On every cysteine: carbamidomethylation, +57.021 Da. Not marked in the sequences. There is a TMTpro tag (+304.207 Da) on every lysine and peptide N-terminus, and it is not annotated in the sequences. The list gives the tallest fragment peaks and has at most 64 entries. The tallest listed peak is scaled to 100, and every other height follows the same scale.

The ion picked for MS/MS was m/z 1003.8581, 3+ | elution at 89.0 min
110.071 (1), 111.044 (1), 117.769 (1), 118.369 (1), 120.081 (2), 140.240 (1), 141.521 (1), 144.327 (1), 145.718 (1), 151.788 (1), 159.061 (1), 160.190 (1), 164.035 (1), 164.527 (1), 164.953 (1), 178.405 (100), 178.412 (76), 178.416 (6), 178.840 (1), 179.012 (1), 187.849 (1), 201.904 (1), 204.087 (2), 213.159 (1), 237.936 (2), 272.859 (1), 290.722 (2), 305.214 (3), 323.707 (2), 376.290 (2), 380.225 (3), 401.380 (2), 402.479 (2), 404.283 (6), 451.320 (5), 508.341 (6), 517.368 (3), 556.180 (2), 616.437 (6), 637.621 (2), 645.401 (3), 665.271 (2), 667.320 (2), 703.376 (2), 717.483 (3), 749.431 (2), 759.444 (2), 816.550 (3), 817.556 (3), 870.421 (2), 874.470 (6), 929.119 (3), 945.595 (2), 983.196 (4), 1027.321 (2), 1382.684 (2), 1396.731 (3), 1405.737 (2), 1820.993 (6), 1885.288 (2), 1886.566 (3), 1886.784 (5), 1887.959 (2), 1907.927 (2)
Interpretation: VLVTVEEDDTIM(ox)EELVDNHGK
Confidence in the match: confident, 99%
Modified residues: oxidation on M12
Formula: C117[13C]14H215N27[15N]4O46S
Calculated monoisotopic mass: 3008.5509 Da
Precursor error: +0.5 ppm
Intensity explained: 18%
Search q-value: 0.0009
Measured neutral mass: 3008.552 Da
Annotation:
immonium H 110.071
cleaved tag 305.214
a1 376.290
y4++ 380.225
b1 404.283
y1 451.320
y2 508.341
b2 517.368
b3 616.437
y3 645.401
b4 717.483
y4 759.444
b5 816.550
b5 M+1 817.556
y5 874.470
b6 945.595
b10 1405.737

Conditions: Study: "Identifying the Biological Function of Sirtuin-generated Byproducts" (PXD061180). Organism of origin: Homo sapiens. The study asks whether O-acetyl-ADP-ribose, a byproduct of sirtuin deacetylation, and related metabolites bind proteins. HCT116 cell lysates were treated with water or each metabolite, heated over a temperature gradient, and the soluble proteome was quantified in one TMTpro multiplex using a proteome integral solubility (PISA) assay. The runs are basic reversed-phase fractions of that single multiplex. Experimental condition: strain: HCT116; material: cell lysate; extract: soluble fraction after 48-58 °C heat gradient; multiplexed treatments: water control, O-acetyl-ADP-ribose, ADP-ribose, nicotinamide, NAD, AMP (1 mM each). Proteins were proteolysed with trypsin. The instrument was Orbitrap Fusion Lumos, and the fragmentation method was HCD.